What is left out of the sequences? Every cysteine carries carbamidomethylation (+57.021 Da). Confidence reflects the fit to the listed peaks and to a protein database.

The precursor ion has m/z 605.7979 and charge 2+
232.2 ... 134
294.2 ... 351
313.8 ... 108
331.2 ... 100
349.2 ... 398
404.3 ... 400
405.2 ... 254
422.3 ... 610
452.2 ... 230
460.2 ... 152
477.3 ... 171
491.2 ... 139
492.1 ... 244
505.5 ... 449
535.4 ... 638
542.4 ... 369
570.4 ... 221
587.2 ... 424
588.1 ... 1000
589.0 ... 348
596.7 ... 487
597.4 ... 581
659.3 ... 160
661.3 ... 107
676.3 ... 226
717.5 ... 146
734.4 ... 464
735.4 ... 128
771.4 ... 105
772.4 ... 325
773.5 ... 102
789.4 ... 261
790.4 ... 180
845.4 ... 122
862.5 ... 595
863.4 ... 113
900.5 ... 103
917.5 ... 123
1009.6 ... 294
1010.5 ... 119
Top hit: NSFQQALQM[Oxidation]K (confident)
Elemental formula: C51H83N15O17S
Theoretical neutral mass: 1209.5812 Da
Mass error: +0.0 ppm
Bond coverage: 6 of 9
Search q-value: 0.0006
Order taken from the database: N1-S2, Q5-A6, M9-K10
What each peak is: 535.4 y4, 422.3 y3, 862.5 y7, 596.7 p-18(2+), 734.4 y6, 505.5 y8(2+), 404.3 y3-18, 349.2 b3, 294.2 y2, 772.4 b7-17, 1009.6 y8, 789.4 b7, 676.3 b6, 477.3 b4, 659.3 b6-17, 460.2 b4-17, 717.5 y6-17, 735.4 y6+i, 917.5 b8, 845.4 y7-17, 1010.5 y8+i, 863.4 y7+i, 771.4 b7-18, 900.5 b8-17, 773.5 b7-17+i, 331.2 b3-18

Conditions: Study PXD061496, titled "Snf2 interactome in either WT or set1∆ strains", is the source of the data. The sample was taken from Saccharomyces cerevisiae. The sample: material: Snf2-GFP affinity purification; extract: GFP nanobody pull-down, in-gel trypsin digest. The peptides result from digestion with trypsin. Acquisition instrument: Orbitrap Fusion. Fragment tolerance: 0.5 m/z.